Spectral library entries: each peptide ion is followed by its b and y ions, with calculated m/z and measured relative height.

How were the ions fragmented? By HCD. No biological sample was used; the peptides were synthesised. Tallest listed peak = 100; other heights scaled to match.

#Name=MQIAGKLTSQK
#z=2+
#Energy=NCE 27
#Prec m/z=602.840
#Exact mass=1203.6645
147.1128|9 = y1
260.1064|100 = b2
362.2034|6 = y3
373.1904|26 = b3
444.2275|9 = b4
463.2511|9 = y4
473.2900|26 = y9^2
537.3193|18 = y10^2
576.3351|9 = y5
704.4301|3 = y6
742.4280|6 = b7
761.4516|38 = y7
832.4887|71 = y8
843.4757|6 = b8
945.5728|82 = y9
1058.5663|6 = b10
END

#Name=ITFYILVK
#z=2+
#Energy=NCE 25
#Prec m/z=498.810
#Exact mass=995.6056
147.1128|9 = y1
215.1390|38 = b2
246.1812|5 = y2
359.2653|8 = y3
391.7442|3 = y6^2
442.2680|2 = y7^2
472.3493|8 = y4
525.2708|3 = b4
635.4127|23 = y5
638.3548|3 = b5
751.4389|2 = b6
782.4811|100 = y6
883.5287|65 = y7
END

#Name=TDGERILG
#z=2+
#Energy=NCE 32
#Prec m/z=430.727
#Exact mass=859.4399
189.1234|8 = y2
217.0819|10 = b2
280.1272|6 = b5^2
458.3085|8 = y4
559.2471|17 = b5
587.3511|11 = y5
644.3726|62 = y6
672.3311|13 = b6
759.3995|100 = y7
END

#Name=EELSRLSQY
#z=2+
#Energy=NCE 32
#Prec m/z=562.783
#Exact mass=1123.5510
182.0812|62 = y1
259.0925|37 = b2
308.1585|2 = b5^2
310.1397|6 = y2
397.1718|2 = y3
615.3097|16 = b5
666.3569|15 = y5
728.3937|8 = b6
753.3890|77 = y6
815.4258|22 = b7
866.4730|100 = y7
943.4843|18 = b8
995.5156|9 = y8
END

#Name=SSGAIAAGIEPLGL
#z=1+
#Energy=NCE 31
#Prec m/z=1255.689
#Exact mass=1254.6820
132.1019|1 = y1
189.1234|4 = y2
232.0928|3 = b3
302.2074|11 = y3
303.1299|20 = b4
399.2602|100 = y4
416.2140|17 = b5
487.2511|19 = b6
528.3028|19 = y5
558.2882|14 = b7
615.3097|38 = b8
698.4083|2 = y7
728.3937|18 = b9
769.4454|7 = y8
840.4825|5 = y9
857.4363|14 = b10
954.4891|3 = b11
END

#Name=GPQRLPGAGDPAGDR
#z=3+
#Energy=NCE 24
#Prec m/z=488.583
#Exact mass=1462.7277
155.0815|6 = b2
175.1190|5 = y1
258.1323|100 = y5^2
276.6663|4 = b5^2
283.1401|1 = b3
315.6457|8 = y6^2
325.1927|10 = b6^2
347.1674|9 = y3
353.7034|5 = b7^2
379.6750|1 = y8^2
389.2219|23 = b8^2
417.7327|8 = b9^2
418.2045|13 = y4
439.2412|6 = b4
456.7121|22 = y10^2
475.2462|59 = b10^2
513.2542|2 = y11^2
515.2573|91 = y5
523.7725|3 = b11^2
552.3253|24 = b5
559.2911|2 = b12^2
591.3047|8 = y12^2
630.2842|5 = y6
655.3340|15 = y13^2
687.3057|12 = y7
706.3995|4 = b7
758.3428|3 = y8
777.4366|6 = b8
815.3642|6 = y9
834.4581|4 = b9
912.4170|3 = y10
949.4850|19 = b10
END

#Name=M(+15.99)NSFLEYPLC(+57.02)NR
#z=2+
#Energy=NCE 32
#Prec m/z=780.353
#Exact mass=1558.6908
175.1190|7 = y1
262.0856|55 = b2
289.1619|7 = y2
349.1176|26 = b3
449.1925|10 = y3
496.1860|7 = b4
562.2766|5 = y4
609.2701|3 = b5
659.3293|100 = y5
738.3127|2 = b6
822.3927|69 = y6
951.4353|59 = y7
1064.5193|48 = y8
1211.5878|31 = y9
1298.6198|22 = y10
1412.6627|3 = y11
END

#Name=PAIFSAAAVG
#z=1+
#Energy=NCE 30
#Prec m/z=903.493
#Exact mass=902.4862
169.0972|73 = b2
282.1812|100 = b3
429.2496|44 = b4
516.2817|35 = b5
587.3188|35 = b6
622.3195|3 = y7
658.3559|63 = b7
729.3930|50 = b8
828.4614|10 = b9
END

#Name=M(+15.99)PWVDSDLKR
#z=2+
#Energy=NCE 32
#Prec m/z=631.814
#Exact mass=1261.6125
175.1190|41 = y1
245.0954|21 = b2
303.2139|5 = y2
416.2980|24 = y3
431.1747|25 = b3
509.7694|21 = y8^2
530.2432|9 = b4
531.3250|8 = y4
558.2958|36 = y9^2
618.3569|40 = y5
733.3839|93 = y6
832.4523|100 = y7
1018.5316|51 = y8
1115.5844|23 = y9
END

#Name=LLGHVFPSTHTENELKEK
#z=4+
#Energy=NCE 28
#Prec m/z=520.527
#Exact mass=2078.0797
147.1128|9 = y1
227.1754|12 = b2
259.1708|8 = y4^2
260.6657|3 = b5^2
276.1554|8 = y2
334.2000|4 = b6^2
376.5279|6 = y9^3
380.7136|2 = y6^2
404.2504|12 = y3
421.2558|15 = b4
445.2349|1 = y7^2
471.5721|22 = y12^3
495.7588|10 = y8^2
517.3344|7 = y4
520.3242|16 = b5
520.5948|13 = y13^3
545.2957|4 = b10^2
564.2882|17 = y9^2
595.8195|2 = b11^2
599.3040|26 = y15^3
614.8120|7 = y10^2
618.3111|81 = y16^3
644.9987|4 = b17^3
646.3770|1 = y5
656.0058|83 = y17^3
658.3281|14 = y11^2
660.3408|4 = b12^2
667.3926|13 = b6
706.8544|100 = y12^2
717.3622|7 = b13^2
760.4199|7 = y6
780.3887|34 = y13^2
781.8835|13 = b14^2
829.9229|24 = y14^2
889.4625|6 = y7
990.5102|12 = y8
END